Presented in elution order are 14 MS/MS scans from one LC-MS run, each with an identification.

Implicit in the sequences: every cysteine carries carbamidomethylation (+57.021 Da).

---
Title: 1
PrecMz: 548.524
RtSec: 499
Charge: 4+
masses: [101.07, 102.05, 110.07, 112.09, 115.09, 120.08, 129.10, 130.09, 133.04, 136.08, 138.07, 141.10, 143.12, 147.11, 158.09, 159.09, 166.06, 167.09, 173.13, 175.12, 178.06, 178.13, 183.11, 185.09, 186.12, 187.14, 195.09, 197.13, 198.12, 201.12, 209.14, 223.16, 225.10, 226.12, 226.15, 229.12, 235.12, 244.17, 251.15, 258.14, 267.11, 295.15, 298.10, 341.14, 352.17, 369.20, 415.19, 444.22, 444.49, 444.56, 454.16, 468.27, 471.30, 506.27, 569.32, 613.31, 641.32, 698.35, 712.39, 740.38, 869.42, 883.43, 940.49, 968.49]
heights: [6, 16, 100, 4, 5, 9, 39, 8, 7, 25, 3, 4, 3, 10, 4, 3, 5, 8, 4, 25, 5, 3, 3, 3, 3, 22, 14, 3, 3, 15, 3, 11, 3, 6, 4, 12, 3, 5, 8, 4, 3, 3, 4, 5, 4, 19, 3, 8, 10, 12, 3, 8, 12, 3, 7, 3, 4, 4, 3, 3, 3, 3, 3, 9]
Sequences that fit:
1. VEVYSRPHPQDGQETVGHR, 90%
Marked peaks: 175.12 y1, 369.20 y3, 468.27 y4, 569.32 y5, 698.35 y6, 883.43 y8, 295.15 y8³⁺, 229.12 b2, 968.49 b8, 158.09 y1-NH3, 352.17 y3-NH3, 201.12 a2, 167.09 int GH-CO, 195.09 int GH, 198.12 int PQ-CO, 226.12 int PQ, 235.12 int PH, 258.14 int TVG, 341.14 int PQD, 506.27 int VYSR, 101.07 Q immonium, 102.05 E immonium, 110.07 H immonium, 112.09 R-NH3 immonium, 136.08 Y immonium

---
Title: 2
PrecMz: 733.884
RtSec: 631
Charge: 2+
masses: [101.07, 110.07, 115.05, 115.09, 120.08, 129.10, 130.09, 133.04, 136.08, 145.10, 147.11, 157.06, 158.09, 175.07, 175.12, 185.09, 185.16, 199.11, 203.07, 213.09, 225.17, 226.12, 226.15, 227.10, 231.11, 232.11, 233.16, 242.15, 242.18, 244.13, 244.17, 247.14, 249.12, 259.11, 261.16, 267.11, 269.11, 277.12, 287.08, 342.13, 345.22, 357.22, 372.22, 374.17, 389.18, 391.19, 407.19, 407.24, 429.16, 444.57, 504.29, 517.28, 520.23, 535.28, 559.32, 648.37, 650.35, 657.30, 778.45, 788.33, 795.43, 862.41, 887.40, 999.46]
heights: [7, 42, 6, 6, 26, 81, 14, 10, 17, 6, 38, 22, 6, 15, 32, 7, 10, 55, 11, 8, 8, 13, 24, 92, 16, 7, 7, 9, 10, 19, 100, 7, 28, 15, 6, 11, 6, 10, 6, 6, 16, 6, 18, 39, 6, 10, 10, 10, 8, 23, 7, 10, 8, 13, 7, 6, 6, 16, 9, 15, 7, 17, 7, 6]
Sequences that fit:
1. SDPEFLKDKYPK, 99%
Marked peaks: 147.11 y1, 244.17 y2, 650.35 y5, 778.45 y6, 203.07 b2, 429.16 b4, 129.10 y1-H2O, 130.09 y1-NH3, 226.15 y2-H2O, 175.07 a2, 342.13 int DPE, 357.22 int LKD, 372.22 int KDK, 374.17 int PEF, 120.08 F immonium, 136.08 Y immonium

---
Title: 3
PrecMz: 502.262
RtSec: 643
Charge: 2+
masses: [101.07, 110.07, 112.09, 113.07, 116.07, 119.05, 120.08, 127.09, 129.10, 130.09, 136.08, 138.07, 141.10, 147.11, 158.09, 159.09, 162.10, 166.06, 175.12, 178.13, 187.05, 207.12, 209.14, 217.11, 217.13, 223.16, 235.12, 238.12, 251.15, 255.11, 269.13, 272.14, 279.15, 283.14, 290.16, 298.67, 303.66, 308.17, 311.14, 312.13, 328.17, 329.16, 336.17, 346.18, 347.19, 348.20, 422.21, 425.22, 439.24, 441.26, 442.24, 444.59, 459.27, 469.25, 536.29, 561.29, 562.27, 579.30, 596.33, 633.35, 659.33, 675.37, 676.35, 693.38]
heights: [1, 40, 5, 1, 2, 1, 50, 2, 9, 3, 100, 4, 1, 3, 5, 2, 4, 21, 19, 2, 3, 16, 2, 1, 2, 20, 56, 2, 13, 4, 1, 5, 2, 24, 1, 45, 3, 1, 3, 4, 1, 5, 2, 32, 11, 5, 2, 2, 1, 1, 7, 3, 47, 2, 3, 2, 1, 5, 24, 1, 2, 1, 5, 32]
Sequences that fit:
1. YFPHIGNR, 99%
Marked peaks: 175.12 y1, 346.18 y3, 459.27 y4, 596.33 y5, 298.67 y5²⁺, 693.38 y6, 347.19 y6²⁺, 158.09 y1-NH3, 272.14 y2-NH3, 328.17 y3-H2O, 329.16 y3-NH3, 441.26 y4-H2O, 442.24 y4-NH3, 579.30 y5-NH3, 676.35 y6-NH3, 283.14 a2, 207.12 int PH-CO, 223.16 int HI-CO, 235.12 int PH, 251.15 int HI, 308.17 int HIG, 348.20 int PHI, 422.21 int HIGN, 110.07 H immonium, 112.09 R-NH3 immonium, 120.08 F immonium, 136.08 Y immonium

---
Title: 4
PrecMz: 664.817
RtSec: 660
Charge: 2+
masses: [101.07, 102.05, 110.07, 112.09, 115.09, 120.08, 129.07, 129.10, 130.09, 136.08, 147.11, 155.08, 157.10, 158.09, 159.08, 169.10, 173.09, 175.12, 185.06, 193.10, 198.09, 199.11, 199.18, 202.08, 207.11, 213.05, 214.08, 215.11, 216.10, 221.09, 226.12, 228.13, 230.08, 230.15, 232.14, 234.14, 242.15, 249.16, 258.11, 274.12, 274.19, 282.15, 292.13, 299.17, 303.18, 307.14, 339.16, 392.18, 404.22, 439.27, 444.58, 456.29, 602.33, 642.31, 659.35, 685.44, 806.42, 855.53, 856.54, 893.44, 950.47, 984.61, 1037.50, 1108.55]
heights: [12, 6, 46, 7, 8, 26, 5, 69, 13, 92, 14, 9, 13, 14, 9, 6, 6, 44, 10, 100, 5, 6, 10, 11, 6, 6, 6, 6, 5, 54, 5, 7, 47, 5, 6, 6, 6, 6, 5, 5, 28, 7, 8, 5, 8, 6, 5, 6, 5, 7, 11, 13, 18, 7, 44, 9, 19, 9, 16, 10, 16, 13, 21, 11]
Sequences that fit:
1. GYASGSFGPTTAGR, 99%
Marked peaks: 175.12 y1, 232.14 y2, 303.18 y3, 404.22 y4, 602.33 y6, 659.35 y7, 806.42 y8, 893.44 y9, 950.47 y10, 1037.50 y11, 1108.55 y12, 221.09 b2, 292.13 b3, 158.09 y1-NH3, 215.11 y2-NH3, 642.31 y7-NH3, 274.12 b3-H2O, 193.10 a2, 101.07 int AG-CO, 129.07 int AG, 155.08 int GP, 159.08 int AS, 173.09 int TA, 198.09 int ASG-H2O, 199.11 int PT, 216.10 int ASG, 112.09 R-NH3 immonium, 120.08 F immonium, 136.08 Y immonium

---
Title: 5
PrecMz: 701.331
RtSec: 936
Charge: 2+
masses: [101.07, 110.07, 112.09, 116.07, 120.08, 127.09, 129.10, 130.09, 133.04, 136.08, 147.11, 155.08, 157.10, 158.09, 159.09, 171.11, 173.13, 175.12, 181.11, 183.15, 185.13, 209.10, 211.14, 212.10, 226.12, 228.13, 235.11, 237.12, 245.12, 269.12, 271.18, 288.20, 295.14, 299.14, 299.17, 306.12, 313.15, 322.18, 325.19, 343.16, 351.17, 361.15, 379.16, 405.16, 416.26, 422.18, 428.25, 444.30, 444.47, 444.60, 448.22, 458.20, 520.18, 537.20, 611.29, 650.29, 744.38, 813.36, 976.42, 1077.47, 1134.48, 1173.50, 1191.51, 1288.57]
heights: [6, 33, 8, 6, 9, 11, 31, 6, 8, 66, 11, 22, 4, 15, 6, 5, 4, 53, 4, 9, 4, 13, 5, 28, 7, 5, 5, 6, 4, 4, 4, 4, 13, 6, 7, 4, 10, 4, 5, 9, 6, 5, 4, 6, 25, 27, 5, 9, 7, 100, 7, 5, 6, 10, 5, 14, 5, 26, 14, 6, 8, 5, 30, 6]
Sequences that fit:
1. IPGGTYYIDCSR, 99%
Marked peaks: 175.12 y1, 422.18 y3, 537.20 y4, 650.29 y5, 813.36 y6, 976.42 y7, 1077.47 y8, 1134.48 y9, 1191.51 y10, 1288.57 y11, 211.14 b2, 325.19 b4, 158.09 y1-NH3, 245.12 y2-NH3, 405.16 y3-NH3, 520.18 y4-NH3, 1173.50 y10-H2O, 183.15 a2, 212.10 int PGG, 313.15 int PGGT, 379.16 int GGTY, 112.09 R-NH3 immonium, 133.04 C(cam) immonium, 136.08 Y immonium

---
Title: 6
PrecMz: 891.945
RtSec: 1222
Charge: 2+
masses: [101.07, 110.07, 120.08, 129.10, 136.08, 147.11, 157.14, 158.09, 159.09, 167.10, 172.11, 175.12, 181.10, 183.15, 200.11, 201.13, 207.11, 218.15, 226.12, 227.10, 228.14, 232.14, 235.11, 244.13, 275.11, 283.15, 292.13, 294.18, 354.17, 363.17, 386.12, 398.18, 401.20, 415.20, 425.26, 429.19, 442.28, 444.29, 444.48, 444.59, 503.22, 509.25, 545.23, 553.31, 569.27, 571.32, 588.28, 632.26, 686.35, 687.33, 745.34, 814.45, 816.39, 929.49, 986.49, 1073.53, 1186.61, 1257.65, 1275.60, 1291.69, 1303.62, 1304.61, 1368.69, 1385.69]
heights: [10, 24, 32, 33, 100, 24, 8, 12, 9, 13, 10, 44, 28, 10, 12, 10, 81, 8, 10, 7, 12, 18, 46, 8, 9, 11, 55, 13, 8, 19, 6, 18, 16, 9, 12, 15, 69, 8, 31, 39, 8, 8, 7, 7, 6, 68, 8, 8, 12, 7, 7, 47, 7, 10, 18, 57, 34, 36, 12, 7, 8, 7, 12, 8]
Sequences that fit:
1. SFYQALSGDKDEPLGR, 99%
Marked peaks: 175.12 y1, 232.14 y2, 442.28 y4, 571.32 y5, 686.35 y6, 814.45 y7, 929.49 y8, 986.49 y9, 1073.53 y10, 1186.61 y11, 1257.65 y12, 235.11 b2, 398.18 b3, 158.09 y1-NH3, 425.26 y4-NH3, 553.31 y5-H2O, 1368.69 y13-NH3, 207.11 a2, 172.11 int QA-CO, 200.11 int QA, 201.13 int LS, 227.10 int EP, 292.13 int YQ, 363.17 int YQA, 101.07 Q immonium, 120.08 F immonium, 136.08 Y immonium

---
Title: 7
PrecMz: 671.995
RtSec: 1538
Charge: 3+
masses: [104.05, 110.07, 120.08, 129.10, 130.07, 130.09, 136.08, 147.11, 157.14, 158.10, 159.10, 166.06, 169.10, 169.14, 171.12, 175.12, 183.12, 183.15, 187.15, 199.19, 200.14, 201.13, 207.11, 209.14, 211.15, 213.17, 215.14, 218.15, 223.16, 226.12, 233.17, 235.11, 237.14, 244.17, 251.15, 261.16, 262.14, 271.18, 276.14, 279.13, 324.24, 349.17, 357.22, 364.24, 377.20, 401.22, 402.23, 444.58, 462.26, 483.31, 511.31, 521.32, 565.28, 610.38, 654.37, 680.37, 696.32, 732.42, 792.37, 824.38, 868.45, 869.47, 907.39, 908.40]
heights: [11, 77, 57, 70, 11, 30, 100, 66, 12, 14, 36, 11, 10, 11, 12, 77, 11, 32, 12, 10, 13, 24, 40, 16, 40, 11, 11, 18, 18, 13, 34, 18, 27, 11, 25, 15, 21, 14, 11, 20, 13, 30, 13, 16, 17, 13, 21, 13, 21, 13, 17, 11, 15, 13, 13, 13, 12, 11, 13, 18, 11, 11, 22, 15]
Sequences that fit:
1. VHGDVGMAGVAIDSVNDMAR, 90%
Marked peaks: 175.12 y1, 377.20 y3, 792.37 y7, 907.39 y8, 237.14 b2, 565.28 b6, 696.32 b7, 824.38 b9, 158.10 y1-NH3, 276.14 b3-H2O, 209.14 a2, 104.05 M immonium, 110.07 H immonium

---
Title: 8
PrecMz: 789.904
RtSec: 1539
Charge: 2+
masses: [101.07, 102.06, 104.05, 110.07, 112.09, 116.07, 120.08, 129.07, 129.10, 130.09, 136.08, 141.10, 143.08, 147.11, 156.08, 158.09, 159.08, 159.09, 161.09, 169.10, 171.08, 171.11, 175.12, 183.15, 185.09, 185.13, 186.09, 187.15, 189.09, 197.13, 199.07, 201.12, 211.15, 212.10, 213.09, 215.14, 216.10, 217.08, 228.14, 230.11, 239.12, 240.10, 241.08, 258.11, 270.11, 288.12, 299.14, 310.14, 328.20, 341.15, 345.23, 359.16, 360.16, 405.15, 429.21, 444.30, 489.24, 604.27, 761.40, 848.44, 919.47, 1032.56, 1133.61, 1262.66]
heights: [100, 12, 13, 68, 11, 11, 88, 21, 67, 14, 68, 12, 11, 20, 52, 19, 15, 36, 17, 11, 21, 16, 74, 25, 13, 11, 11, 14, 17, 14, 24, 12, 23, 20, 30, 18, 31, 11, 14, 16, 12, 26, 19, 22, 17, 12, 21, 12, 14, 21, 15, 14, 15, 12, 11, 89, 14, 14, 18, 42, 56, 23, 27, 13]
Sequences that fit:
1. TSQETLASAMDVGLR, 99%
Marked peaks: 175.12 y1, 345.23 y3, 444.30 y4, 761.40 y7, 848.44 y8, 919.47 y9, 1032.56 y10, 1133.61 y11, 1262.66 y12, 189.09 b2, 158.09 y1-NH3, 328.20 y3-NH3, 171.08 b2-H2O, 299.14 b3-H2O, 161.09 a2, 212.10 int ASA-H2O, 230.11 int ASA, 341.15 int QET-H2O, 359.16 int QET, 405.15 int SAMD, 101.07 Q immonium, 102.06 E immonium, 104.05 M immonium, 112.09 R-NH3 immonium

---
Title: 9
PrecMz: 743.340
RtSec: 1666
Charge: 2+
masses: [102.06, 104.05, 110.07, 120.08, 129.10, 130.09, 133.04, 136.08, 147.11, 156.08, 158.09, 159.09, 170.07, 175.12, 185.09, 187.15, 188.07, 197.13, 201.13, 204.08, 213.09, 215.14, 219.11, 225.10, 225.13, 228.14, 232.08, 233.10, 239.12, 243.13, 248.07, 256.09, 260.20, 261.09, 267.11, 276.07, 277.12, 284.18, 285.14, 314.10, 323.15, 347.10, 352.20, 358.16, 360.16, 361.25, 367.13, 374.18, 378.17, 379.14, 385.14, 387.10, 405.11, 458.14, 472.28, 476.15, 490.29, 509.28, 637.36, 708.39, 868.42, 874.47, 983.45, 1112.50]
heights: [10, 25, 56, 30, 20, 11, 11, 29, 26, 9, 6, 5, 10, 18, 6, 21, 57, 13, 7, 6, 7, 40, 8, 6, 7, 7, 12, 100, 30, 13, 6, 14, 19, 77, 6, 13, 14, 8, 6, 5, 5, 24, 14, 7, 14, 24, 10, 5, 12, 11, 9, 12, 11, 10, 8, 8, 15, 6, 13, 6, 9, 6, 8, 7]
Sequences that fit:
1. MELEDCAFETLK, 99%
Marked peaks: 147.11 y1, 260.20 y2, 361.25 y3, 490.29 y4, 637.36 y5, 708.39 y6, 868.42 y7, 983.45 y8, 1112.50 y9, 261.09 b2, 374.18 b3, 129.10 y1-H2O, 130.09 y1-NH3, 472.28 y4-H2O, 233.10 a2, 347.10 int DCA, 358.16 int LED, 360.16 int FET-H2O, 378.17 int FET, 379.14 int CAF, 387.10 int EDC-H2O, 405.11 int EDC, 476.15 int EDCA, 102.06 E immonium, 104.05 M immonium, 120.08 F immonium, 133.04 C(cam) immonium

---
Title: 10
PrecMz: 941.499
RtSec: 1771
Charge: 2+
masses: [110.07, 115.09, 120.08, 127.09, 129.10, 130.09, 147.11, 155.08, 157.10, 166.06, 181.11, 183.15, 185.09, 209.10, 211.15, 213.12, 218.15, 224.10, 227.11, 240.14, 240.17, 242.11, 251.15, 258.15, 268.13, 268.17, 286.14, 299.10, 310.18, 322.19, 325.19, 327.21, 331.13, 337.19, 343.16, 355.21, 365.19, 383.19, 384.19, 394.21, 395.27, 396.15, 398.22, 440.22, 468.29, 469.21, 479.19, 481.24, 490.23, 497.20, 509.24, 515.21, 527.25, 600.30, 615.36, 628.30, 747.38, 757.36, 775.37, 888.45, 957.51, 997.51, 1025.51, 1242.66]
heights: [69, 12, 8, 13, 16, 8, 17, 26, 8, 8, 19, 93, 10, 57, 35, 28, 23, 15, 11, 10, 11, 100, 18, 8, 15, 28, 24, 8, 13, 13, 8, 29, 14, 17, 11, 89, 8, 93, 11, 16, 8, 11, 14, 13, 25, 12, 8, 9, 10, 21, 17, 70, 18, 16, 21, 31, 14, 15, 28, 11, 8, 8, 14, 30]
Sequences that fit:
1. SGPLGDLPSTGGDIFIHAK, 99%
Marked peaks: 147.11 y1, 218.15 y2, 355.21 y3, 468.29 y4, 615.36 y5, 957.51 y9, 1242.66 y12, 242.11 b3, 527.25 b6, 129.10 y1-H2O, 130.09 y1-NH3, 224.10 b3-H2O, 337.19 b4-H2O, 394.21 b5-H2O, 509.24 b6-H2O, 268.17 int GPL, 286.14 int LGD, 322.19 int IHA, 325.19 int GPLG, 331.13 int TGGD, 343.16 int PSTG, 383.19 int PLGD, 398.22 int FIH, 515.21 int PSTGGD, 110.07 H immonium, 120.08 F immonium

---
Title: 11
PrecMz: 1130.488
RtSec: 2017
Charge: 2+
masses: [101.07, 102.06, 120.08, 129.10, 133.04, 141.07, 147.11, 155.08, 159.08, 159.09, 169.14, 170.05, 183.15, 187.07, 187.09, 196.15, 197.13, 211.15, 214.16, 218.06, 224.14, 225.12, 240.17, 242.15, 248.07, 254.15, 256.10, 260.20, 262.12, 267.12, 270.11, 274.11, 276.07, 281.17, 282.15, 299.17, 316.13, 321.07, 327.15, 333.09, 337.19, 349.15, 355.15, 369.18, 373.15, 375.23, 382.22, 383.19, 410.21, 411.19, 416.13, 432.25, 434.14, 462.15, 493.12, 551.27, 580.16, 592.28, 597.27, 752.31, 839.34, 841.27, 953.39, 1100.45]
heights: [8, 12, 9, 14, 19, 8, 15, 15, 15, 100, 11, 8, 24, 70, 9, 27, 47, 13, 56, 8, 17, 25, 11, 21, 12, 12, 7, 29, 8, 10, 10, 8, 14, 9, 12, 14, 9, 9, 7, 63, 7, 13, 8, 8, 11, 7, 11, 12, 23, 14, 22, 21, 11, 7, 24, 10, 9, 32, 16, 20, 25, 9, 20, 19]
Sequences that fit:
1. QLGEWCDGTIFNSCCGDLK, 99%
Marked peaks: 147.11 y1, 260.20 y2, 375.23 y3, 432.25 y4, 592.28 y5, 752.31 y6, 839.34 y7, 953.39 y8, 1100.45 y9, 242.15 b2, 299.17 b3, 129.10 y1-H2O, 224.14 b2-H2O, 225.12 b2-NH3, 281.17 b3-H2O, 282.15 b3-NH3, 410.21 b4-H2O, 411.19 b4-NH3, 597.27 b5-NH3, 101.07 a1, 214.16 a2, 187.07 int GE, 218.06 int CG, 248.07 int SC, 276.07 int CD, 316.13 int EW, 333.09 int CDG, 349.15 int FNS, 373.15 int GEW, 434.14 int CDGT, 462.15 int WCD, 493.12 int CCGD, 102.06 E immonium, 120.08 F immonium, 133.04 C(cam) immonium, 159.09 W immonium

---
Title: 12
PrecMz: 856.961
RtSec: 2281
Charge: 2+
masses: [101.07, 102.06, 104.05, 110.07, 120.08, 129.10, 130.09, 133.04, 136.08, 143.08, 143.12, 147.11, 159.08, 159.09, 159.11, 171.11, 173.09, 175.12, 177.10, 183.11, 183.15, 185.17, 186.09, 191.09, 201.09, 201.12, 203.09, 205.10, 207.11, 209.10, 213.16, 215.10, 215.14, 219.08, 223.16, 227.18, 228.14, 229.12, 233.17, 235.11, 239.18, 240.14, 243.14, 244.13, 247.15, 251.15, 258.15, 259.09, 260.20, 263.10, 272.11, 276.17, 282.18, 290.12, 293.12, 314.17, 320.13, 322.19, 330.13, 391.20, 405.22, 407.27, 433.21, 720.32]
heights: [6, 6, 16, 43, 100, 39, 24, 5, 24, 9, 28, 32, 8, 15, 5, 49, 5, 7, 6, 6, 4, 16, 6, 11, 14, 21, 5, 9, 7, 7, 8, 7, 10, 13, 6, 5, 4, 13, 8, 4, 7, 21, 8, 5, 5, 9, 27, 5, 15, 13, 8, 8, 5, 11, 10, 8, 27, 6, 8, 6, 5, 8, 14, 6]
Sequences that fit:
1. VASMAEEFKDVVFLK, 90%
Marked peaks: 147.11 y1, 260.20 y2, 407.27 y3, 171.11 b2, 258.15 b3, 129.10 y1-H2O, 130.09 y1-NH3, 240.14 b3-H2O, 143.12 a2, 272.11 int ASM-H2O, 290.12 int ASM, 314.17 int DVV, 330.13 int AEE, 391.20 int FKD, 405.22 int EFK, 102.06 E immonium, 104.05 M immonium, 120.08 F immonium

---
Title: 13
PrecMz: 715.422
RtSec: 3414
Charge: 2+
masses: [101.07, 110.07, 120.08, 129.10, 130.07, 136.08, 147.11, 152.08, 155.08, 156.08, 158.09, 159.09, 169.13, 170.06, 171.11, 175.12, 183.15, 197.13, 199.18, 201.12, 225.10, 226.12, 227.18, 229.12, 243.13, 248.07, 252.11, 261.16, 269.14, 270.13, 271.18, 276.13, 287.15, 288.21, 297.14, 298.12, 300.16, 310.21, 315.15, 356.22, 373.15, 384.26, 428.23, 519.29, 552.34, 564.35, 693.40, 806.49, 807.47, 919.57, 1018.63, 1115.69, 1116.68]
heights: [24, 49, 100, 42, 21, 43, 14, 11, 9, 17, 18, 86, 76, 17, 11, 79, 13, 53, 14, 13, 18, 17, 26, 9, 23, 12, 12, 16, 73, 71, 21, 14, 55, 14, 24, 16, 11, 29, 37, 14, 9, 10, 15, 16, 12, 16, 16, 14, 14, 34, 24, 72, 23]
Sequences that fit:
1. QWPVLLEYLLR, 99%
Marked peaks: 175.12 y1, 288.21 y2, 564.35 y4, 693.40 y5, 806.49 y6, 919.57 y7, 1018.63 y8, 1115.69 y9, 315.15 b2, 158.09 y1-NH3, 271.18 y2-NH3, 384.26 y3-NH3, 297.14 b2-H2O, 298.12 b2-NH3, 101.07 a1, 287.15 a2, 169.13 int PV-CO, 197.13 int PV, 199.18 int LL-CO, 227.18 int LL, 243.13 int LE, 310.21 int PVL, 356.22 int LLE, 519.29 int LLEY, 136.08 Y immonium, 159.09 W immonium

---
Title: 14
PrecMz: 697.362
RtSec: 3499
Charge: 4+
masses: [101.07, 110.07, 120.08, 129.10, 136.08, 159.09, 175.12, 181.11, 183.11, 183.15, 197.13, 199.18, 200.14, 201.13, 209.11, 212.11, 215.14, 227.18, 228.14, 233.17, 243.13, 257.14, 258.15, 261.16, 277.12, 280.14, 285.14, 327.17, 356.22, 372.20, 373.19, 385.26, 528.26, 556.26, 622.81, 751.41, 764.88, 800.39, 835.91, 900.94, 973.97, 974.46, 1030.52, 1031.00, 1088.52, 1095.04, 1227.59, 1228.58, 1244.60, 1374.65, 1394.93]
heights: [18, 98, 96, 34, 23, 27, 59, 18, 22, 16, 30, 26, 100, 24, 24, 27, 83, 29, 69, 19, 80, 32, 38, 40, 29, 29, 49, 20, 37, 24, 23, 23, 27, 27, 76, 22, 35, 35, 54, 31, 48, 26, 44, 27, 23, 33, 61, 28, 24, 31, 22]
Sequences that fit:
1. SGINLLELFEAAHFPEWMCRPLR, 90%
Marked peaks: 175.12 y1, 385.26 y3, 1244.60 y9, 622.81 y9²⁺, 764.88 y11²⁺, 800.39 y12²⁺, 835.91 y13²⁺, 973.97 y15²⁺, 1030.52 y16²⁺, 1095.04 y17²⁺, 258.15 b3, 372.20 b4, 1227.59 y9-NH3, 1374.65 y10-NH3, 280.14 int AAH, 356.22 int LLE, 110.07 H immonium, 120.08 F immonium, 159.09 W immonium

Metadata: The study covers Rattus norvegicus and Clonorchis sinensis. Sample conditions: time: adult stage. The sample was digested using trypsin. The peptides were measured on LTQ Orbitrap Elite.